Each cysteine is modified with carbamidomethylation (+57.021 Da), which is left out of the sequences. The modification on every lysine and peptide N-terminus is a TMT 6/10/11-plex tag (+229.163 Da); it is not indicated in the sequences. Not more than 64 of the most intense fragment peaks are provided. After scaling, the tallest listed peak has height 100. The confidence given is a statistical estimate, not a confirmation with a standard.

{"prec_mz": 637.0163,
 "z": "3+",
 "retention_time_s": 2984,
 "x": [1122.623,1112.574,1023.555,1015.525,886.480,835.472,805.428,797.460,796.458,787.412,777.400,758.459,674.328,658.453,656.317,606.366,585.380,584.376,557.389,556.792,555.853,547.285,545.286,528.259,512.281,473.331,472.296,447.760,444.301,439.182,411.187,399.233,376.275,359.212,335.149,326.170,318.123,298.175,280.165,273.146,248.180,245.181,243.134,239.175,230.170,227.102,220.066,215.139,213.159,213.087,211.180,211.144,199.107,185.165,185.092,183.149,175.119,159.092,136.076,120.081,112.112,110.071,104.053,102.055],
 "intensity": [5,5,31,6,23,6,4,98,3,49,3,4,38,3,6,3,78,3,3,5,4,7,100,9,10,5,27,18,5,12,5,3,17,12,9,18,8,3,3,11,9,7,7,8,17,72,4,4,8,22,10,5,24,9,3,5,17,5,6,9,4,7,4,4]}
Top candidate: EILPDPEVLEPICR
ID confidence: 99%
PTMs: only the fixed ones; Error: +2.2 ppm; Bonds covered: 11 of 13; Measured neutral mass: 1908.027 Da
Marked peaks: 545.286 (y4) | 797.460 (b5) | 585.380 (b3) | 227.102 (internal PE) | 787.412 (y6) | 674.328 (y5) | 1023.555 (b7) | 472.296 (b2) | 199.107 (internal PE-CO) | 886.480 (y7) | 213.087 (internal PD) | 326.170 (internal LPD) | 230.170 (whole tag) | 175.119 (y1) | 439.182 (internal PDPE) | 359.212 (b1) | 273.146 (y4++) | 185.165 (internal VL-CO) | 528.259 (y4-NH3) | 335.149 (y2) | 318.123 (y2-NH3) | 213.159 (internal VL) | 243.134 (internal LE) | 656.317 (y5-H2O) | 1015.525 (y8) | 183.149 (internal LP-CO) | 1112.574 (y9) | 211.144 (internal LP) | 1122.623 (b8) | 556.792 (y9++) | 444.301 (a2) | 215.139 (internal LE-CO) | 102.055 (imm E) | 557.389 (a3) | 185.092 (internal PD-CO)

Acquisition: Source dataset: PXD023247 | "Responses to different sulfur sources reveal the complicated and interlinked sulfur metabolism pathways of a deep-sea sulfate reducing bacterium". Organism: Oceanidesulfovibrio marinus. Experimental condition: run type: fraction series; strain: CS1; material: cells. Protein digestion was performed with trypsin. Precursors were fragmented using HCD; instrument: Q Exactive Plus.